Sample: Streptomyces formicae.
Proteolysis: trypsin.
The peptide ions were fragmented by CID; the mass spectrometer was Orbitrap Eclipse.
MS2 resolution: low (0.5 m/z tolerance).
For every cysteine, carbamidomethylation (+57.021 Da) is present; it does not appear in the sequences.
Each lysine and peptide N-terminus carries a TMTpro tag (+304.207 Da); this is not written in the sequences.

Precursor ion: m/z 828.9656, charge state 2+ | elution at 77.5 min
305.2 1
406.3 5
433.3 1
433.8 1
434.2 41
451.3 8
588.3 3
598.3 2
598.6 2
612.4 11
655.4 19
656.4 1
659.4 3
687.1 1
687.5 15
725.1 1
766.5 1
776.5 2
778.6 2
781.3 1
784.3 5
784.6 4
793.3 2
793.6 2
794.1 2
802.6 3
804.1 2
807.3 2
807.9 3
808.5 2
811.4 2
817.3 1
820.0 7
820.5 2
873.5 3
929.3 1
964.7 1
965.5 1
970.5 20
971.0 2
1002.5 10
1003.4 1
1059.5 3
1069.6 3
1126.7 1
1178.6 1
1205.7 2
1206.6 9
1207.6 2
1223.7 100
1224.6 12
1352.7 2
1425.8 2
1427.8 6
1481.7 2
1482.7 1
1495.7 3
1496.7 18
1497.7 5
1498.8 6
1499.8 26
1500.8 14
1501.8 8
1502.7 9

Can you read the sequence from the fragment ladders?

Converting the precursor at m/z 828.9656 (2+) to neutral mass gives 1655.917 Da.

The y ions, taken from the C-terminus, build up from water plus a proton (19.018):
y1 451.3: +432.3 = K(+304.21)
y3 655.4: +204.1 = perhaps F + G, or G + M(+15.99) (order unknown)
y4 784.3: +128.9 = E
y5 970.5: +186.2 = W
y6 1069.6: +99.1 = V
y8 1223.7: +154.1 = perhaps G + P (order unknown)
From the end of the y ladder to the whole peptide (MH+): 433.2 = E with the terminal +304.21

Beginning at a proton (1.007), read the b ions from the N-terminus:
b1 434.2: +433.2 = E with the terminal +304.21
b3 588.3: +154.1 = perhaps G + P (order unknown)
b4 687.5: +99.2 = V
b5 873.5: +186.0 = W
b6 1002.5: +129.0 = E
b7 1059.5: +57.0 = G
b8 1206.6: +147.1 = F
Subtracting water and the last b ion from MH+: 432.3 = K(+304.21)

Sequence with mass gaps: E{154.1}VWEGFK.

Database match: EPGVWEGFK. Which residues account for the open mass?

Gap 154.1 -> PG (154.074)
Calculated mass 1655.917 Da; observed 1655.917 Da.

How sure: 99%
Identified fragments:
- y1, 451.3
- y3, 655.4
- y4, 784.3
- y5, 970.5
- y6, 1069.6
- y8, 1223.7
- y8^2, 612.4
- b1, 434.2
- b3, 588.3
- b4, 687.5
- b5, 873.5
- b6, 1002.5
- b7, 1059.5
- b8, 1206.6
- y8-H2O, 1205.7
- a1, 406.3
- a4, 659.4
- precursor-H2O^2, 820.0
- y3 iso1, 656.4
- b6 iso1, 1003.4
- b8 iso1, 1207.6
- y8 iso1, 1224.6